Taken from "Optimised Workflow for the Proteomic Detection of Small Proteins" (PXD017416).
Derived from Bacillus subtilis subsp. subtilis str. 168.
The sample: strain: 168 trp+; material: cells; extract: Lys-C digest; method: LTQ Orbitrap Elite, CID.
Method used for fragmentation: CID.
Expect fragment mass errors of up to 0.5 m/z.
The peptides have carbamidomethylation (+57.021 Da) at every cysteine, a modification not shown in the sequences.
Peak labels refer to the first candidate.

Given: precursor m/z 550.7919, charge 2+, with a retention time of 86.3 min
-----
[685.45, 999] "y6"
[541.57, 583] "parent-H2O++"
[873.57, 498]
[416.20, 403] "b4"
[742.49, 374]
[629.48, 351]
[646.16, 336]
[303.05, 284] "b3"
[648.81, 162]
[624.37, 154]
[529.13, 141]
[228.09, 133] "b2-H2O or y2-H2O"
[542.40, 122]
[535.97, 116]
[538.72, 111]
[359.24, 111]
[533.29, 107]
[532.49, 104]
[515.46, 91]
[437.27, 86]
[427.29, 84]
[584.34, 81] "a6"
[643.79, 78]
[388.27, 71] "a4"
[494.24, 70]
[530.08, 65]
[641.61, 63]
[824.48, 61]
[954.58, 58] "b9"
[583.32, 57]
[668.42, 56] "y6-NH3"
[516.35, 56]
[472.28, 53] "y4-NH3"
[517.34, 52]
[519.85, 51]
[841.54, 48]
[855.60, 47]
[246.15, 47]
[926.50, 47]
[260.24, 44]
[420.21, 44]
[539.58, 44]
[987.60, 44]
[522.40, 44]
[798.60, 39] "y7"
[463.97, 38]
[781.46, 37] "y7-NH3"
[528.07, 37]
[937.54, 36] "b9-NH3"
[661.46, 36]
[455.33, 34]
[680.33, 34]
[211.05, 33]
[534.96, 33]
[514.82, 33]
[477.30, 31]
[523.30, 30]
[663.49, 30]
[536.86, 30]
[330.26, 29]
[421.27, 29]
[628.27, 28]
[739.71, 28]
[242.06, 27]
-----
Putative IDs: {"(+43.01)-MAGIPVNEVK": "90%"}
Explained intensity: 39%
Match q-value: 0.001
Source protein: Uncharacterized HTH-type transcriptional regulator YugG (yugG, O05236)
Measured neutral mass: 1099.569 Da